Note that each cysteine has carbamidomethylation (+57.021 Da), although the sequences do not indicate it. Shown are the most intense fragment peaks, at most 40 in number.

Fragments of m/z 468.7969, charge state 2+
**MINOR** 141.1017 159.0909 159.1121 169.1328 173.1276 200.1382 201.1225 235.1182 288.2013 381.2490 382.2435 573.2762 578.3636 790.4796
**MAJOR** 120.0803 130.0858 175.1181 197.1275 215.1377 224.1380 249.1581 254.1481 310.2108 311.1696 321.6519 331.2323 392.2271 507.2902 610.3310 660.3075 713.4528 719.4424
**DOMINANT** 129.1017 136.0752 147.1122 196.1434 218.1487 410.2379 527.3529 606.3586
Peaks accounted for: -
Top candidate: no peptide assigned
Measured neutral mass: 935.579 Da

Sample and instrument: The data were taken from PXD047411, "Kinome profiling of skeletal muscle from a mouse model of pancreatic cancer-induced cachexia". The sample analysed here came from Mus musculus. Sample details: strain: C57BL/6J; material: quadriceps muscle; extract: multiplexed kinase inhibitor bead enrichment. Enzyme: trypsin. Spectra from Q Exactive HF, fragmentation method HCD.